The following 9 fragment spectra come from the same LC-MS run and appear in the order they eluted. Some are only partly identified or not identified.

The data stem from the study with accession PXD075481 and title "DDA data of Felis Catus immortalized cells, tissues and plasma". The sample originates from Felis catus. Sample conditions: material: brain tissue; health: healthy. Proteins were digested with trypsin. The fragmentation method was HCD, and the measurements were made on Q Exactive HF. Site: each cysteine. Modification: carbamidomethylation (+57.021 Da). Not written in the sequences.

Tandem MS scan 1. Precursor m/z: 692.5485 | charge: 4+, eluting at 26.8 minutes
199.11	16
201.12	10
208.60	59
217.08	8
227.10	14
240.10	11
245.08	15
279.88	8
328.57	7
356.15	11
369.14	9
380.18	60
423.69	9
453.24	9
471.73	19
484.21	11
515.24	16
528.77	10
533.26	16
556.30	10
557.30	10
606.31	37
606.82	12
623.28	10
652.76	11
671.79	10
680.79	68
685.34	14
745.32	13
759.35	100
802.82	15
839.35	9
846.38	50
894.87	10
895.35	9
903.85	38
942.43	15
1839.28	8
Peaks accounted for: int. PE-CO (199.11); int. LS (201.12); int. ES (217.08); int. PE (227.10); int. ED (245.08); int. PEE (356.15); y6++ (380.18); y7++ (423.69); b7++ (471.73); int. PEEQ (484.21); b8++ (515.24); y4+ (533.26); b4+ (556.30); b4+ M+1 (557.30); b10++ (623.28); b11-H2O++ (671.79); b11++ (680.79); b5+ (685.34); b12++ (745.32); y6+ (759.35); b13++ (802.82); y7+ (846.38); b15-NH3++ (895.35); b15++ (903.85); b7+ (942.43)
Candidates:
  YRVHEQESSEDEDSDLSPEEQEK picked at isotope +2 - very high
Explained intensity: 74% | Source protein: Protein phosphatase 1 regulatory inhibitor subunit 2 (PPP1R2, A0ABI7Y4H5)

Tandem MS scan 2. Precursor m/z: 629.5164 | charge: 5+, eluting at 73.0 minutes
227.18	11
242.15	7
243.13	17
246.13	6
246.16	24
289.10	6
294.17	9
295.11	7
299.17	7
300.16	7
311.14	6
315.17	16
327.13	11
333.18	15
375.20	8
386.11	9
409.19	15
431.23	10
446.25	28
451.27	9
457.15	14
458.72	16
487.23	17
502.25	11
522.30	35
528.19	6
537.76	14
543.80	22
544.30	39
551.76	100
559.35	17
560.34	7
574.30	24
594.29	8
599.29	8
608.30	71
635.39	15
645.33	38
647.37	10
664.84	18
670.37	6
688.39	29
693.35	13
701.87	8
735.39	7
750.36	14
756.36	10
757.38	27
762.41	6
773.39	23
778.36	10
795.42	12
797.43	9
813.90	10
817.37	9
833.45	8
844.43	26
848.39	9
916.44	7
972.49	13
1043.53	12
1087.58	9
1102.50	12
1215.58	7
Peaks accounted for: int. LL (227.18); int. QI (242.15); int. EL (243.13); y2+ (246.16); int. CGA (289.10); b2+ (294.17); int. LGQ (299.17); int. GEL (300.16); y3+ (375.20); b6++ (409.19); b3+ (431.23); b7++ (458.72); b8++ (487.23); b9++ (551.76); y5+ (574.30); b10-H2O++ (599.29); b10++ (608.30); y6+ (645.33); b11++ (664.84); b12++ (693.35); y7-NH3+ (756.36); b13++ (757.38); y7+ (773.39); b6+ (817.37); y8+ (844.43); b7+ (916.44); y9+ (972.49); y10+ (1043.53); b9+ (1102.50); b10+ (1215.58)
Candidates:
  RHHQEEVGELLGQIQGCGAAQAQAQAEAR picked at isotope +1 - high
Explained intensity: 56% | Source protein: IF rod domain-containing protein (NEFH, A0ABI7ZCU4)

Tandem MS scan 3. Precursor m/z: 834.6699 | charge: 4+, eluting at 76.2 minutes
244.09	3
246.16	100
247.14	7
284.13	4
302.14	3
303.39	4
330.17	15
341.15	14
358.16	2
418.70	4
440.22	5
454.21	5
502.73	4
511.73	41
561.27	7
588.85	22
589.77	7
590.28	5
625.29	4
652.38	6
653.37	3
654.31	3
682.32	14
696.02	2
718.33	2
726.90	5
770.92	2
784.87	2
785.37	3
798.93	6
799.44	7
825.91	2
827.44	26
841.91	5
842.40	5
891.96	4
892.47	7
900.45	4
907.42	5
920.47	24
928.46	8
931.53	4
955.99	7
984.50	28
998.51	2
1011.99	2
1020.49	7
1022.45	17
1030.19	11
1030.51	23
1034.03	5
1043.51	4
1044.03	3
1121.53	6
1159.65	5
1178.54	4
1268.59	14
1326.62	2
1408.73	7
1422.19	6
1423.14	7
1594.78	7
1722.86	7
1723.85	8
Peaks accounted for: int. GAD (244.09); y2+ (246.16); b2+ (247.14); int. EPG (284.13); int. PGAD (341.15); int. PGADV (440.22); y11++ (588.85); y12++ (653.37); int. PPRDSE (682.32); y13++ (726.90); y15++ (798.93); y15++ M+1 (799.44); y16++ (827.44); y17++ (891.96); y17++ M+1 (892.47); y18++ (920.47); y19++ (955.99); y20++ (984.50); y31+++ (1030.19); b31+++ (1030.51); y21++ (1034.03); y11-NH3+ (1159.65); b12+ (1268.59); b29-H2O++ (1422.19)
Candidates:
  FVPPRDSEPGADVGAGEGGSFEPAPLRAPLDAR picked at isotope +1 - high
Explained intensity: 60% | Source protein: BTB domain-containing protein (KBTBD11, A0ABI7VX12)

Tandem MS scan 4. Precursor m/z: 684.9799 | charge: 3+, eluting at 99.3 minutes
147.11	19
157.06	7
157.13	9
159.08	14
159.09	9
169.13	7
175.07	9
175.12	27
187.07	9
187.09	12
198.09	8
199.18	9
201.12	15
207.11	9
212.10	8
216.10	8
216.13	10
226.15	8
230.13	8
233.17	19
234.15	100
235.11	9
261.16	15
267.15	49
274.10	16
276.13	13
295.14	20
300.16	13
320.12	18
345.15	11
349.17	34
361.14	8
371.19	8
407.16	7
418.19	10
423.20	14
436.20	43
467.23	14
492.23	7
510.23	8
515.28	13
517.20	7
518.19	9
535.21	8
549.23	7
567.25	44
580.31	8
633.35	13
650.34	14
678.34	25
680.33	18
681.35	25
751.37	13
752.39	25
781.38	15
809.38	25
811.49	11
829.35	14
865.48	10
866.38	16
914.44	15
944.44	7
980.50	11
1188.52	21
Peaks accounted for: y1+ (147.11); int. SS-H2O (157.06); int. SA (159.08); int. SS (175.07); int. AD (187.07); int. QS-H2O (198.09); int. LS (201.12); int. SF-CO (207.11); int. QS (216.10); y2-H2O+ (216.13); y2+ (234.15); int. SF (235.11); a2+ (267.15); int. SAD (274.10); int. FQ (276.13); b2+ (295.14); int. DAI (300.16); int. FGD (320.12); y3+ (349.17); int. SSAD (361.14); int. ADAI (371.19); int. SFGD (407.16); y4-H2O+ (418.19); b3+ (423.20); y4+ (436.20); b4-H2O+ (492.23); b4+ (510.23); y5-H2O+ (549.23); y5+ (567.25); y6+ (680.33); y7+ (751.37); b7+ (829.35)
Candidates:
  FFQSFGDLSSADAIMSN[Deamidated]SK - very high
Precursor mass error: +1.6 ppm | Explained intensity: 57% | Source protein: Globin A1 (GLNA1, M3WVZ4)

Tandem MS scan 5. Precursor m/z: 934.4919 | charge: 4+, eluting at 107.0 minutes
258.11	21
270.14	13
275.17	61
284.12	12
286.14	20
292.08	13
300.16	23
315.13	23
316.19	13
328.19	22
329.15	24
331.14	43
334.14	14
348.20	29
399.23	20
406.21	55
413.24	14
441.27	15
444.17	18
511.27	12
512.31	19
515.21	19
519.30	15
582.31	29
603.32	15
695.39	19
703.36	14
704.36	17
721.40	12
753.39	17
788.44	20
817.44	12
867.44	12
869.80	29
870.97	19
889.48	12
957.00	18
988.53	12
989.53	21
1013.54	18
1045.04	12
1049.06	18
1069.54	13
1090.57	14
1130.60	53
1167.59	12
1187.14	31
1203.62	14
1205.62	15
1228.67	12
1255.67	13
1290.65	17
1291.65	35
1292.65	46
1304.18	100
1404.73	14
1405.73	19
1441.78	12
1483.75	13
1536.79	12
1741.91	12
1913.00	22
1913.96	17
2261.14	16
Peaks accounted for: int. QE (258.11); int. PTA (270.14); y3+ (275.17); int. VDA (286.14); int. VAE (300.16); int. DAQ (315.13); int. LVD (328.19); int. AQE (329.15); int. PHI (348.20); int. LVDA (399.23); y4+ (406.21); int. LTPT (413.24); b4+ (441.27); int. DAQE (444.17); int. PHIY (511.27); b5+ (512.31); y5+ (519.30); int. PHIYA (582.31); int. PHIYAI (695.39); y14++ (721.40); y8+ (788.44); y25+++ (869.80); y17++ (870.97); y9+ (889.48); y19++ (957.00); b19-H2O++ (988.53); y20++ (1013.54); y21++ (1049.06); y22++ (1130.60); y23++ (1187.14); y12+ (1228.67); y24++ (1255.67); y25++ (1304.18); y14+ (1441.78); y19+ (1913.00)
Candidates:
  ILVDAQEATSVPHIYAIGDVAEGRPELTPTAIMAGK picked at isotope +1 - moderate
  ILVDAQ[Deamidated]EATSVPHIYAIGDVAEGRPELTPTAIMAGK - very low
Source protein: thioredoxin-disulfide reductase (NADPH) (TXNRD2, A0ABI7ZIH2)

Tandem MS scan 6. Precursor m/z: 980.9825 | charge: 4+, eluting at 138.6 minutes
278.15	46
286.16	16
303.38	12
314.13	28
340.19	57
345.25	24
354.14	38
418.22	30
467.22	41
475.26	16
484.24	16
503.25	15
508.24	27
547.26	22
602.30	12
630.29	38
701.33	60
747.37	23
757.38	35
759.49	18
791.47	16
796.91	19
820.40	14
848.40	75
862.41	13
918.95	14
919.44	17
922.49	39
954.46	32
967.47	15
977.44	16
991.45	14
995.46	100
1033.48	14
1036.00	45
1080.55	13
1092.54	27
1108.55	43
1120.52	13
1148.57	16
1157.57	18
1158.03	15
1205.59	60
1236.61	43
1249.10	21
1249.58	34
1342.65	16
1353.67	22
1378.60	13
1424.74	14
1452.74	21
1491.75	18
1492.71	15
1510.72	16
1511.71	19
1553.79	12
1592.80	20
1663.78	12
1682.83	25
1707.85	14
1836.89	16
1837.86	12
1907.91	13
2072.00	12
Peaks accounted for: int. SPE (314.13); int. PEI (340.19); y3+ (345.25); b3+ (354.14); b4+ (467.22); int. PEIY (503.25); a5+ (602.30); b5+ (630.29); b6+ (701.33); y7+ (759.49); y14++ (796.91); a7+ (820.40); b7+ (848.40); y16++ (918.95); y17++ (954.46); a8+ (967.47); b8+ (995.46); b17-NH3++ (1033.48); y18++ (1036.00); a9+ (1080.55); y19++ (1092.54); b9+ (1108.55); y21++ (1205.59); b10+ (1236.61); y22++ (1249.10); b23-H2O++ (1378.60); y13+ (1491.75); b12-NH3+ (1492.71); y14+ (1592.80); y15+ (1707.85); y16+ (1836.89); y17+ (1907.91)
Candidates:
  TDHLYAFFIQWSPEIYAEDTGECTREPGFIVVK picked at isotope +2 - very high
Explained intensity: 60% | Source protein: Oxidation resistance protein 1 (OXR1, A0ABI7WIA0)

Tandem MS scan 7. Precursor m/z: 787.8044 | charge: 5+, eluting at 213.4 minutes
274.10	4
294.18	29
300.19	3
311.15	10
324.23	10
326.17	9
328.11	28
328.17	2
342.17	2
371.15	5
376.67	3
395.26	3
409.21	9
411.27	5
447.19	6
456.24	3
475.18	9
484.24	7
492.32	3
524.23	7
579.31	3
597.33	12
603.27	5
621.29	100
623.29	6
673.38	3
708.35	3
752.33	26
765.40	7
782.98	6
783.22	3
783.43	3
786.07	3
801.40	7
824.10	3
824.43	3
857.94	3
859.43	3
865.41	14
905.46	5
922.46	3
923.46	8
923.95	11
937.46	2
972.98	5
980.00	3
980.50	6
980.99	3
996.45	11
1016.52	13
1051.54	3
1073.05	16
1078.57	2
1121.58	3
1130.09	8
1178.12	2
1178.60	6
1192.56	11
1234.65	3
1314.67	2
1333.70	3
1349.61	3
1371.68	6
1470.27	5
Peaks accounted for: b3+ (274.10); y2+ (294.18); int. LSV (300.19); y5++ (311.15); int. PLL (324.23); int. DPL (326.17); int. PDD (328.11); int. PVM (328.17); b4+ (371.15); y6++ (376.67); y3+ (409.21); a5+ (456.24); int. PDDF (475.18); b5+ (484.24); y4+ (524.23); b6-H2O+ (579.31); b6+ (597.33); y5-H2O+ (603.27); y5+ (621.29); y12-H2O++ (708.35); y6+ (752.33); b8-H2O+ (765.40); b8+ (783.43); y7+ (865.41); y8+ (996.45); y10+ (1192.56); b24++ (1314.67)
Candidates:
  ASDPLLSVLMWGVNHSINELSHVQIPVMLMPDDFK picked at isotope +2 - moderate

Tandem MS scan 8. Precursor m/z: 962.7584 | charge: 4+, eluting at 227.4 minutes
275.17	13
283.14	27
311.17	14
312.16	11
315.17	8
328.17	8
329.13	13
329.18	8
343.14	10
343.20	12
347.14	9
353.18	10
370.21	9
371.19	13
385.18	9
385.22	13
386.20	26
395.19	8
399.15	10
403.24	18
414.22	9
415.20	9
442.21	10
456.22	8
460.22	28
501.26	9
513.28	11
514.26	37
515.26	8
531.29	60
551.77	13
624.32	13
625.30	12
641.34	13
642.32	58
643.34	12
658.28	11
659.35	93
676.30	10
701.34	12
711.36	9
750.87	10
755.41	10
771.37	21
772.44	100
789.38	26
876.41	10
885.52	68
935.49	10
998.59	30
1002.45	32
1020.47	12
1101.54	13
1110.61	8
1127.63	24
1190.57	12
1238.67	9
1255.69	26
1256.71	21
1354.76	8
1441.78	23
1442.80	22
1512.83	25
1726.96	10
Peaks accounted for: y2+ (275.17); int. QTV-H2O (311.17); int. SVQ (315.17); b4-H2O+ (329.13); int. QTV (329.18); int. TQL (343.20); b4+ (347.14); int. QLQ (370.21); y3-NH3+ (386.20); y3+ (403.24); b5-H2O+ (442.21); b5+ (460.22); y4-H2O+ (513.28); y4-NH3+ (514.26); y4+ (531.29); y5-NH3+ (642.32); b7-H2O+ (658.28); y5+ (659.35); b7+ (676.30); y6-NH3+ (755.41); b8-H2O+ (771.37); y6+ (772.44); b8+ (789.38); b9+ (876.41); y7+ (885.52); y8+ (998.59); b11-H2O+ (1002.45); b11+ (1020.47); b12-H2O+ (1101.54); y9-NH3+ (1110.61); y9+ (1127.63); b13+ (1190.57); y10-NH3+ (1238.67); y10+ (1255.69); y11+ (1354.76); y12+ (1441.78); y13+ (1512.83); y15+ (1726.96)
Candidates:
  MGASLSELSGSVAQTVTQLQMTLASVQELLIQQQQK picked at isotope +2 - moderate
  MGASLSELSGSVAQTVTQ[Deamidated]LQMTLASVQELLIQQQQK picked at isotope +1 - very low
  MGASLSELSGSVAQ[Deamidated]TVTQLQMTLASVQELLIQQQQK picked at isotope +1 - very low
  MGASLSELSGSVAQTVTQLQ[Deamidated]MTLASVQELLIQQQQK picked at isotope +1 - very low
Source protein: Peroxisomal membrane protein PEX14 (PEX14, A0ABI8A219)

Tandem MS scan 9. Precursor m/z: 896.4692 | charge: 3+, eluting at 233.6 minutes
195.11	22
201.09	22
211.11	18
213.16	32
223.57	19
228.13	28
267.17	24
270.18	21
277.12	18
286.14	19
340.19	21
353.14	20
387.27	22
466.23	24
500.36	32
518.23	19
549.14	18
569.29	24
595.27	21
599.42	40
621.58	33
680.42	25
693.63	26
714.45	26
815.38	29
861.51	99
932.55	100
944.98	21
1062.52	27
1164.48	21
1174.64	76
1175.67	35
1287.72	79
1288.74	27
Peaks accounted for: int. EA (201.09); int. VL (213.16); int. LN (228.13); int. VLG (270.18); int. PLE (340.19); b4-H2O+ (353.14); y3+ (387.27); b5-H2O+ (466.23); y4+ (500.36); b6-H2O+ (595.27); y5+ (599.42); y6+ (714.45); y7+ (861.51); y8+ (932.55); y10+ (1174.64); y11+ (1287.72)
Candidates:
  ESGPLESEAMVLGVLNQAFDVLVLR picked at isotope +1 - high
Explained intensity: 61% | Source protein: DIS3-like exonuclease 2 (DIS3L2, A0ABI7Z724)